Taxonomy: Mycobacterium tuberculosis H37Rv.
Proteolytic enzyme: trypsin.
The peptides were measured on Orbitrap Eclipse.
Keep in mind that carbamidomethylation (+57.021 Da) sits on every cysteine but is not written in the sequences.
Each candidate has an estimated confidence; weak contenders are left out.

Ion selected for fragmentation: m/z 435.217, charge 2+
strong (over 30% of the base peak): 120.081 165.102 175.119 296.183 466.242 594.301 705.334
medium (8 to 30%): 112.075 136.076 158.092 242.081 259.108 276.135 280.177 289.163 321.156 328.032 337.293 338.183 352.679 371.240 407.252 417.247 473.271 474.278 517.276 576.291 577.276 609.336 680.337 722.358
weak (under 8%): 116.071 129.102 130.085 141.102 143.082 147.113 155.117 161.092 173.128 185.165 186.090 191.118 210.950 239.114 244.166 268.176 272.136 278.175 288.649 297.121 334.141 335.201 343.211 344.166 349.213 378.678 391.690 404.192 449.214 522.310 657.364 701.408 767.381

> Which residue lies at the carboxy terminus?
Arginine, symbol R.

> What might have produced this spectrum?
FQQGAYR - 99%

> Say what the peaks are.
175.119: y1; 338.183: y2; 466.242: y4; 594.301: y5; 722.358: y6; 276.135: b2; 404.192: b3; 158.092: y1-NH3; 321.156: y2-NH3; 449.214: y4-NH3; 577.276: y5-NH3; 705.334: y6-NH3; 259.108: b2-NH3; 120.081: Imm-F; 136.076: Imm-Y

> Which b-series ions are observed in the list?
b2 and b3.